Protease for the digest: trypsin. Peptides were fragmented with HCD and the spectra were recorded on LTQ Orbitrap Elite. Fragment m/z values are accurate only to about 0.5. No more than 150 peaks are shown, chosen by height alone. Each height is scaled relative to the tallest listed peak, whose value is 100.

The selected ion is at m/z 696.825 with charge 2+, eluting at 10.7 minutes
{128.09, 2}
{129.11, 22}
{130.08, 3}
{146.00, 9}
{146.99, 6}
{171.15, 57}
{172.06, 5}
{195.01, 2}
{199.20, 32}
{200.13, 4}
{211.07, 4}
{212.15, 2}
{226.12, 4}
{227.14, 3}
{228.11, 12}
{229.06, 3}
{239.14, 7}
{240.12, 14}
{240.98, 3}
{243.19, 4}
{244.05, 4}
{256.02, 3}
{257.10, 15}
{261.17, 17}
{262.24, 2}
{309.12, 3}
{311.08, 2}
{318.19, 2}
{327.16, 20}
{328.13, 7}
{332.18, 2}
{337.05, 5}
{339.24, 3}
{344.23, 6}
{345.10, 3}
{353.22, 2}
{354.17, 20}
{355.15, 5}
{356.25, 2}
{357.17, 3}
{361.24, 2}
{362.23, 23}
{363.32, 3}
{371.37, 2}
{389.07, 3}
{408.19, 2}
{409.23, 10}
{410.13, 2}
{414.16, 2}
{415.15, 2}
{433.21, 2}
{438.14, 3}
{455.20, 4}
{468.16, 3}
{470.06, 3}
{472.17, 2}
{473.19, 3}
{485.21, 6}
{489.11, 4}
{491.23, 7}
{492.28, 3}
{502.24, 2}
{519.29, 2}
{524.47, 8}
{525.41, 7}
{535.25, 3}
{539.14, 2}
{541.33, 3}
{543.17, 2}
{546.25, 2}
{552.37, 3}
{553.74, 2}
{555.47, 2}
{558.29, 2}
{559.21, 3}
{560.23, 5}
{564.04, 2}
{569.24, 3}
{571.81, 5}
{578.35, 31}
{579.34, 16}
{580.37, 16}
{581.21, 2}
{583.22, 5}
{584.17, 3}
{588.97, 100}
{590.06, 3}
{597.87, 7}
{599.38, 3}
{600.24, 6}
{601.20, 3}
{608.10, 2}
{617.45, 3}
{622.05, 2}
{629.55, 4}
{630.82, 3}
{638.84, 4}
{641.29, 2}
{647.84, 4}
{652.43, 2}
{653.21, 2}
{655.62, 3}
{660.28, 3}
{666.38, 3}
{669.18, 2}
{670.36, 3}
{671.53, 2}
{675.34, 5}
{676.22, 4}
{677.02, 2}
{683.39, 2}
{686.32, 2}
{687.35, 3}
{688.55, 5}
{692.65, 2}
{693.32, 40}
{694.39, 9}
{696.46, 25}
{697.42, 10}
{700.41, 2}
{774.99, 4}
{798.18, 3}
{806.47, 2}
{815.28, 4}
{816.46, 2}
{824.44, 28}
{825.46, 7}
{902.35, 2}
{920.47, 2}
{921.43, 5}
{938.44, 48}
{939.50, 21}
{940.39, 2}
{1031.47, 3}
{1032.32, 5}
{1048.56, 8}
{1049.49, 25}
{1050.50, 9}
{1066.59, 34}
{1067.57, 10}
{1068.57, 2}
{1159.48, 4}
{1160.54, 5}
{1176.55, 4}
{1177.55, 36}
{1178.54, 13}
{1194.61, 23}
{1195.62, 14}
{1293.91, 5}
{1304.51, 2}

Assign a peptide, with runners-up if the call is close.
VVQQNMDSETNK (99%)

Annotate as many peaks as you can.
588.97: y10-H2O 2+, 171.15: a2, 938.44: y8, 693.32: y6, 1177.55: y10-NH3, 1066.59: y9, 199.20: b2, 578.35: y5, 824.44: y7, 1049.49: y9-NH3, 1194.61: y10, 362.23: y3, 129.11: y1-H2O, 939.50: y8 M+1, 327.16: b3, 261.17: y2, 579.34: y5 M+1, 1195.62: y10 M+1, 1178.54: y10-NH3 M+1, 1067.57: y9 M+1, 694.39: y6 M+1, 1050.50: y9-NH3 M+1, 1048.56: y9-H2O, 491.23: y4, 825.46: y7 M+1, 344.23: y3-H2O, 675.34: y6-H2O, 921.43: y8-NH3, 1176.55: y10-H2O, 243.19: y2-H2O, 363.32: y3 M+1, 1031.47: b9, 552.37: b5-NH3, 541.33: a5, 492.28: y4 M+1, 920.47: y8-H2O, 700.41: b6, 902.35: b8, 683.39: b6-NH3

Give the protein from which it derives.
ATP synthase subunit b (atpF, B8I575, Ruminiclostridium cellulolyticum), residues 137 to 148.

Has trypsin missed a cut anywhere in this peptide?
The peptide contains none.

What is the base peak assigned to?
Ion: y10-H2O 2+. m/z: 588.97. Corresponds to the last 10 residues (QQNMDSETNK), charge 2+ after loss of water.